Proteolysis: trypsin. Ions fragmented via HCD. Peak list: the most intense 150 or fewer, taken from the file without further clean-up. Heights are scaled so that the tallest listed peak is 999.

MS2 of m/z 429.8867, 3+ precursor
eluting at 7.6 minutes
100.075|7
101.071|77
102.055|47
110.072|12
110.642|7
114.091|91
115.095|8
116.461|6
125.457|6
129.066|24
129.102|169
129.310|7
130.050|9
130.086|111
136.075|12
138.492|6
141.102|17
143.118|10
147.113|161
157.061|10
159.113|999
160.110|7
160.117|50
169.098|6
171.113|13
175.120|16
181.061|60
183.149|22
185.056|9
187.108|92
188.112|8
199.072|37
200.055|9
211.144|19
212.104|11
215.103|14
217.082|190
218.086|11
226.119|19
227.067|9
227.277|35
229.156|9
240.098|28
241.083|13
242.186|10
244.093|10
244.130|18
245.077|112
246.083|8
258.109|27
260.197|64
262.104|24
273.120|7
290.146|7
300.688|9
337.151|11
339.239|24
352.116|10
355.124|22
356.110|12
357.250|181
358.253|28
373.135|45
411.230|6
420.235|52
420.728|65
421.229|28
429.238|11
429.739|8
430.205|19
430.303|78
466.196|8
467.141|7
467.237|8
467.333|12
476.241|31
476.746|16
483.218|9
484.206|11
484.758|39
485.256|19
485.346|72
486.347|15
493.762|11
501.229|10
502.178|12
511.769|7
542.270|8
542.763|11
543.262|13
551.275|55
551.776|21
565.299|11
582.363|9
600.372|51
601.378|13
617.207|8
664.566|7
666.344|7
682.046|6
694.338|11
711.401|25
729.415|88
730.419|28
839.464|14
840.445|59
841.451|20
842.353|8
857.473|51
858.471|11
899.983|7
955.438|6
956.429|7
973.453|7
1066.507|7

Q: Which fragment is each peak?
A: a2 (159.113), internal-DE-CO (217.082), y3 (357.250), y1-H2O (129.102), y1 (147.113), internal-DE (245.077), y1-NH3 (130.086), b2 (187.108), y6 (729.415), immonium Q (101.071), y4 (485.346), y7-NH3++ (420.728), y2 (260.197), y7-NH3 (840.445), y9++ (551.275), y7-H2O++ (420.235), y5 (600.372), y7 (857.473), a2 M+1 (160.117), immonium E (102.055), internal-DEQ (373.135), y8-H2O++ (484.758), internal-EQ-H2O (240.098), y7-NH3++ M+1 (421.229), y6 M+1 (730.419), y3 M+1 (358.253), internal-EQ (258.109), y6-H2O (711.401), y3-H2O (339.239), internal-PL-CO (183.149), internal-DEQ-H2O (355.124), y9++ M+1 (551.776), y7-NH3 M+1 (841.451), internal-PL (211.144), y8-H2O++ M+1 (485.256), internal-DK (244.130), y4 M+1 (486.347), y7-H2O (839.464), internal-VD (215.103), y9-NH3++ M+1 (543.262), y5 M+1 (601.378), y4-H2O (467.333), internal-DEQE (502.178), y8++ (493.762), y7 M+1 (858.471), internal-DE-CO M+1 (218.086), y9-NH3++ (542.763), y2-H2O (242.186), internal-QEDK (501.229), internal-DE-H2O (227.067), y5-H2O (582.363), y5++ (300.688), y9-H2O++ (542.270), b2 M+1 (188.112), internal-DE M+1 (246.083), b2-H2O (169.098)

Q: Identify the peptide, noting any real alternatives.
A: SVDEQEDKPLK - 0.99